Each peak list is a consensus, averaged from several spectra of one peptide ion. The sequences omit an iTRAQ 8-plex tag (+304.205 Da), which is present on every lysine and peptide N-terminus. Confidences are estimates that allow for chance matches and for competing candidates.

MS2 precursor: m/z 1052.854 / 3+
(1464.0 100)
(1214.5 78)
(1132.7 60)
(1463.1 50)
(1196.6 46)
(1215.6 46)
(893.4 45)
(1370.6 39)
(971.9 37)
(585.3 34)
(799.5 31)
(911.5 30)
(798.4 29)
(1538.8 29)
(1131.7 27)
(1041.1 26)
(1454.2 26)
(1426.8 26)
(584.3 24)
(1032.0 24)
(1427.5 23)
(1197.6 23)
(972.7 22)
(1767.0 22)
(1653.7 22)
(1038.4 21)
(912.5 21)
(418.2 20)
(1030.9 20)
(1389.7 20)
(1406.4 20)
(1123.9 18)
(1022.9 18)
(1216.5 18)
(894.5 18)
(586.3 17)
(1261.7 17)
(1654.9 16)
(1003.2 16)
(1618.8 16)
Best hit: LGTMGEYGTPNIDIEEGYITITHN[+0.9840]GR
Conf.: 90%
Alternative assignments: LGTMGEYGTPN[+0.9840]IDIEEGYITITHNGR (5%)
Elemental formula: C130[13C]7H214N35[15N]O47S; Theoretical neutral mass: 3155.5388 Da; Share of listed intensity explained: 57%; Bonds covered: 12 of 25; Order not fixed by the main ion series: G2-G5, Y7-G8, P10-I12, E16-I19, T20-I21, T22-N24, G25-R26
Fragment ions for the first candidate:
b1: 418.2
y5: 585.3
y5 13C: 586.3
y21+++: 798.4
y7: 799.5
b6: 893.4
b6 13C: 894.5
y17++: 971.9
y18++: 1022.9
b7-H2O: 1038.4
y10 or y20++: 1132.7
b9-H2O or y21++: 1196.6
b9: 1214.5
b9 13C: 1215.6
y11: 1261.7
b24-H2O++: 1454.2
b24++: 1463.1
b12: 1538.8
y14: 1618.8
b13: 1653.7
b14: 1767.0

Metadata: Species sampled: Arabidopsis thaliana. Fragmentation | CID. The fragment scans are low resolution (about ±0.5 m/z).